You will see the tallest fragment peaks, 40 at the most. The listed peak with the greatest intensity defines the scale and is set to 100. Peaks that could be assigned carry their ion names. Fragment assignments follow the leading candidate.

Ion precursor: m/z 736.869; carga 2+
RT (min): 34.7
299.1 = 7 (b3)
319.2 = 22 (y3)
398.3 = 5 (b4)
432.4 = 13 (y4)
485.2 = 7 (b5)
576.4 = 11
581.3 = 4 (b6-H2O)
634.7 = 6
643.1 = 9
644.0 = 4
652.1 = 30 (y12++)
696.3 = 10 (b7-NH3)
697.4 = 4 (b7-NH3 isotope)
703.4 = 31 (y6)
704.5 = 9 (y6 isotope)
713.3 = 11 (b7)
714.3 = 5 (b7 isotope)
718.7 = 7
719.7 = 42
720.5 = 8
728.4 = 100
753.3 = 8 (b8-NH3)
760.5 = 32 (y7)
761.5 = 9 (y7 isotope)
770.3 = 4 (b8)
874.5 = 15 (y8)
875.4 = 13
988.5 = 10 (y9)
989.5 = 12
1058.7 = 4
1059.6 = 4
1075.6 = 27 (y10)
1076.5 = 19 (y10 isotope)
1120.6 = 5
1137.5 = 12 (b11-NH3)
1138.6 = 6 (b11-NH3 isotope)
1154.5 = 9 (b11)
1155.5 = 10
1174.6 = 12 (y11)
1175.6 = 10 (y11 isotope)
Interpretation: GIQVSNNGPC[Propionamide]LGSR
How sure: 0.75
Alternative assignments: none in contention
Neutral mass: 1471.723 Da

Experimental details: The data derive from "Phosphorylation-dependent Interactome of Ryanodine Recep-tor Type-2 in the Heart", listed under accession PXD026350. Source species: Mus musculus. Recorded for this sample: material: heart ventricle lysate; treatment: IgG isotype control antibody. The proteins had been digested by trypsin. Peptides were fragmented with CID and the spectra were recorded on LTQ Orbitrap Discovery. Fragment m/z values are accurate only to about 0.5.